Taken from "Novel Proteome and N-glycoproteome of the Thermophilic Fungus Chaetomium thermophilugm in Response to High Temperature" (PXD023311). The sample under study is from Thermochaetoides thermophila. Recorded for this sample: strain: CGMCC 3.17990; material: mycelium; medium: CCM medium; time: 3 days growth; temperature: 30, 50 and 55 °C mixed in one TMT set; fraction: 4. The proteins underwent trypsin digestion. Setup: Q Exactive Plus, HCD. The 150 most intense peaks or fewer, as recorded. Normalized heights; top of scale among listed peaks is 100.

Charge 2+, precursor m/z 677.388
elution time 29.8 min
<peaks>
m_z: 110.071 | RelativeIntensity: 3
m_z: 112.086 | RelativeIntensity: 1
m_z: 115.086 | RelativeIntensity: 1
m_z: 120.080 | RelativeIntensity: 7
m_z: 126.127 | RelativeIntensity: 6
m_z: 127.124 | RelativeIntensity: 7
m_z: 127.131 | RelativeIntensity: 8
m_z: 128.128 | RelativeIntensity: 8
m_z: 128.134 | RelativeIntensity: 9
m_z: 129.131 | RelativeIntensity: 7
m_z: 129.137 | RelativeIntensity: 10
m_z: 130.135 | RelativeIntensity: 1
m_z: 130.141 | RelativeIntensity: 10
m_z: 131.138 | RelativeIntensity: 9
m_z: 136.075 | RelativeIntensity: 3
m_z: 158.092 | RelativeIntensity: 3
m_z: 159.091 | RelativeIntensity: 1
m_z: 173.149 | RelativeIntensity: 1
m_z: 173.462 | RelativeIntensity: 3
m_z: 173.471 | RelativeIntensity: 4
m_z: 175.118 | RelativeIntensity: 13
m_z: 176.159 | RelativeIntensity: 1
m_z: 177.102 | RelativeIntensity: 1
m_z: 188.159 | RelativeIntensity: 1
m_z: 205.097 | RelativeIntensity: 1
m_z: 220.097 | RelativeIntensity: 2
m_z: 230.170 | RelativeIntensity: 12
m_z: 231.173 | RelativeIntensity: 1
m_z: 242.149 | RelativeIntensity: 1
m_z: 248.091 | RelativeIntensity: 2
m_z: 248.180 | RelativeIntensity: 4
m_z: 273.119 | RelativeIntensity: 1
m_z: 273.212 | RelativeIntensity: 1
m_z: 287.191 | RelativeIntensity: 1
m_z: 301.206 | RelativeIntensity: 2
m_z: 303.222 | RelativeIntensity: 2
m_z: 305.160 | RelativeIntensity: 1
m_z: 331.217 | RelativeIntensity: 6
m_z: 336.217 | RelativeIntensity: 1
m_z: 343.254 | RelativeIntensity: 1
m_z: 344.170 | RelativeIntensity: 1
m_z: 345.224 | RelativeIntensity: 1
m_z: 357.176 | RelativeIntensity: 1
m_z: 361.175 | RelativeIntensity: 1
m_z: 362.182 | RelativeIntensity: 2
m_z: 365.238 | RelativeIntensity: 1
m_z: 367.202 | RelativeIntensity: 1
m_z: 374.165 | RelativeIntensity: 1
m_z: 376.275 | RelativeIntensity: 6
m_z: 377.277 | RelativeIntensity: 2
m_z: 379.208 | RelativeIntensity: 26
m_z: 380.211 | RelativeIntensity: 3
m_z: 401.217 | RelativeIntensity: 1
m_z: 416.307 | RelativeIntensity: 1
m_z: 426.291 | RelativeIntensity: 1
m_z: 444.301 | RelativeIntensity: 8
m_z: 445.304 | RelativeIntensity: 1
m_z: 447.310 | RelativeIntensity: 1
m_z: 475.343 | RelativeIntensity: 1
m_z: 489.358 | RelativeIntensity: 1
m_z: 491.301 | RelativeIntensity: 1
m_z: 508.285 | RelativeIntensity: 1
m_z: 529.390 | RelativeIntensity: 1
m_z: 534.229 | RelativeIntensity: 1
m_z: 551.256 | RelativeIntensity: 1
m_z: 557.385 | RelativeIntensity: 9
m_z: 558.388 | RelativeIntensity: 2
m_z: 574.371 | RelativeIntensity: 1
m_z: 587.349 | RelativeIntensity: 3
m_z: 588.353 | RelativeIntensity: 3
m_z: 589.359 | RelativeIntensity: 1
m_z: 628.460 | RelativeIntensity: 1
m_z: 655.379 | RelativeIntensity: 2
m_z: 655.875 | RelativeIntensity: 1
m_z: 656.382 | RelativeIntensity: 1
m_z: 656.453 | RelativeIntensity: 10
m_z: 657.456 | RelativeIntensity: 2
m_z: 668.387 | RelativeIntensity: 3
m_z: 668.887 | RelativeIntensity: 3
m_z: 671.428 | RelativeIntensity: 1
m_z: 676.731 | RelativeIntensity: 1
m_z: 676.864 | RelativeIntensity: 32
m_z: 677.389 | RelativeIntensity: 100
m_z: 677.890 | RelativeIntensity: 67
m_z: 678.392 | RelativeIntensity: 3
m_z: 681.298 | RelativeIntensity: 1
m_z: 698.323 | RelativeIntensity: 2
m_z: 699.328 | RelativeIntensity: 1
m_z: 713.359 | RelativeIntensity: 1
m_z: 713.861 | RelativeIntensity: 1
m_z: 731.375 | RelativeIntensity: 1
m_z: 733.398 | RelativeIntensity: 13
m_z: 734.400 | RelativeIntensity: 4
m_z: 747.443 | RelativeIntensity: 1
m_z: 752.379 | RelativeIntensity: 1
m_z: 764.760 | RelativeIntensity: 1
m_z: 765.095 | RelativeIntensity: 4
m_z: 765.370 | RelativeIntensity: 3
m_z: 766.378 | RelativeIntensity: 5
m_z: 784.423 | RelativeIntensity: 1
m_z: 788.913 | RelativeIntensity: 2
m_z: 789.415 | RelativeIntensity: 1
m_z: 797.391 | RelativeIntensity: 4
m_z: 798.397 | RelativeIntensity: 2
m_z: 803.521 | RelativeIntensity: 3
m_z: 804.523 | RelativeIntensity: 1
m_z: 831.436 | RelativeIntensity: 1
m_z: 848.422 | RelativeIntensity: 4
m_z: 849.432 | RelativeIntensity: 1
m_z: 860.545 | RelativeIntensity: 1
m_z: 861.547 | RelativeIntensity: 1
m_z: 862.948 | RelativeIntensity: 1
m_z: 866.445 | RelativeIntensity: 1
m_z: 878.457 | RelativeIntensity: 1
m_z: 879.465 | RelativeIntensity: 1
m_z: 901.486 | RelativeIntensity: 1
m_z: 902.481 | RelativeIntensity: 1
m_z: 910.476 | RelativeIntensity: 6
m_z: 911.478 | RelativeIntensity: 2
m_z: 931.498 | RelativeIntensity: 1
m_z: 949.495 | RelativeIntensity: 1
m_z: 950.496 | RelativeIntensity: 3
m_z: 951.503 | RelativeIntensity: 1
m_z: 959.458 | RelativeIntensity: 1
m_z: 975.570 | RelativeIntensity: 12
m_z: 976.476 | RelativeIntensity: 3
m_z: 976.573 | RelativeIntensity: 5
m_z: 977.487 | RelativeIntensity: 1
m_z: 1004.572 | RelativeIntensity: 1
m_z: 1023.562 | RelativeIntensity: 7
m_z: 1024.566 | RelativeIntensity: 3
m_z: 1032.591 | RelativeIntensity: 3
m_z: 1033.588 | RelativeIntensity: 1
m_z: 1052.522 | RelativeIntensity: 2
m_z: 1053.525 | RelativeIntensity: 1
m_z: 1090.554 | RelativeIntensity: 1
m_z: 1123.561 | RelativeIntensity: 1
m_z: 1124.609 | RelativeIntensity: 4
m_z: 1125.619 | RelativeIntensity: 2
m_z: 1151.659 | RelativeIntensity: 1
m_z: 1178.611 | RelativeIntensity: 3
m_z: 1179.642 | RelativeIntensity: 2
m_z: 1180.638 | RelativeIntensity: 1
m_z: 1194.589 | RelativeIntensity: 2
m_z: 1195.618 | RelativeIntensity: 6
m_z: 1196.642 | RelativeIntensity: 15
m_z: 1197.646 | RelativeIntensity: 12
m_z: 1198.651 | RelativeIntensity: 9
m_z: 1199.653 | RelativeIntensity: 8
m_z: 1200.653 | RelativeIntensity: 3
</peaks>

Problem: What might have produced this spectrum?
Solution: [TMT6plex]-TIIVFGDGFR (0.99)

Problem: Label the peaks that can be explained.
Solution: y1 175.118; y3 379.208; y5 551.256; y6 698.323; y7 797.391; y8 910.476; y9 1023.562; b1 331.217; b2 444.301; b3 557.385; b4 656.453; b5 803.521; b6 860.545; b7 975.570; b8 1032.591; y1-NH3 158.092; y2-NH3 305.160; y3-NH3 362.182; y5-NH3 534.229; y6-NH3 681.298; b2-H2O 426.291; a1 303.222; a2 416.307; a3 529.390; a4 628.460; parent-H2O++ 668.387; parent++ 677.389; int. FG-CO 177.102; int. FG 205.097; immonium R-NH3 112.086; immonium F 120.080; intact tag 230.170; reporter 126.127; reporter 127.124; reporter 127.131; reporter 128.128; reporter 128.134; reporter 129.131; reporter 129.137; reporter 130.135; reporter 130.141; reporter 131.138; intact tag iso1 231.173; y3 iso1 380.211; b2 iso1 445.304; b3 iso1 558.388; b4 iso1 657.456; parent-H2O++ iso1 668.887; parent++ iso1 677.890; parent++ iso2 678.392; y6 iso1 699.328; y7 iso1 798.397; b5 iso1 804.523; b6 iso1 861.547; y8 iso1 911.478; b7 iso1 976.573; y9 iso1 1024.566; b8 iso1 1033.588

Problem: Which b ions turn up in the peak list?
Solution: b1, b2, b3, b4, b5, b6, b7 and b8.

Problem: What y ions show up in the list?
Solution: y1, y3, y5, y6, y7, y8 and y9.